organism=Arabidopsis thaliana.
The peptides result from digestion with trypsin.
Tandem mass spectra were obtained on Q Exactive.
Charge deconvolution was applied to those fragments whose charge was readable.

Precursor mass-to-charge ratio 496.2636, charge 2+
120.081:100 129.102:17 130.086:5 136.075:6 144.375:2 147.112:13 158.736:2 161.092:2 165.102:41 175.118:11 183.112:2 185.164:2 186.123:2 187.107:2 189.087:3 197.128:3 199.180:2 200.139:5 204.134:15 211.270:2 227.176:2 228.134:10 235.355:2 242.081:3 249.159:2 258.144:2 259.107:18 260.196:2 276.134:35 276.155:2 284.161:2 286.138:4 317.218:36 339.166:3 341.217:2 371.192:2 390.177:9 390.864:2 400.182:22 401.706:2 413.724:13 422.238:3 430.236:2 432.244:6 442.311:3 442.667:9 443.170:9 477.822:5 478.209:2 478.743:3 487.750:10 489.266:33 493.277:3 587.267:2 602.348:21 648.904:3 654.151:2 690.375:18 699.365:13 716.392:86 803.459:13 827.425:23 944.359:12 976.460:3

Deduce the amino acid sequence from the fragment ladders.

The precursor at m/z 496.2636, charge 2+, has a neutral mass of 990.513 Da.

With water plus a proton (19.018) as the starting point, the y ladder from the C-terminus reads:
y1 147.112: +128.094 = K
y2 204.134: +57.022 = G
y3 317.218: +113.084 = L/I
y4 432.244: +115.026 = D
y5 489.266: +57.022 = G
y6 602.348: +113.082 = L/I
y7 716.392: +114.044 = N
MH+ minus the last y ion: 275.13 = possibly F + Q, or K + M(+15.99) (order not shown)

b ions in order from the N-terminus, measured from a proton (1.007):
b2 276.134: +275.127 = possibly F + Q, or K + M(+15.99) (order not shown)
b3 390.177: +114.043 = N

These singly charged ions give only part of the sequence: <275.127>NLGDLGK. L = Leu or Ile.

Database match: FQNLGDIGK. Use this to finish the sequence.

- FQ: calculated 275.127, observed 275.127
The whole peptide comes to 990.513 Da, against 990.513 measured.

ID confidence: 99%
Explained peaks:
| m/z | ion |
|---|---|
| 120.08 | Imm-F |
| 716.39 | y7 |
| 317.22 | y3 |
| 276.13 | b2 |
| 489.27 | y5 |
| 827.43 | y8-17 |
| 400.18 | internal-NLGD |
| 602.35 | y6 |
| 259.11 | b2-17 |
| 129.10 | y1-18 |
| 204.13 | y2 |
| 699.37 | y7-17 |
| 147.11 | y1 |
| 413.72 | y8-18^2 |
| 228.13 | internal-NL |
| 487.75 | p-17^2 |
| 390.18 | b3 |
| 432.24 | y4 |
| 130.09 | y1-17 |
| 200.14 | internal-NL-28 |
| 286.14 | internal-LGD |
| 187.11 | y2-17 |
| 186.12 | y2-18 |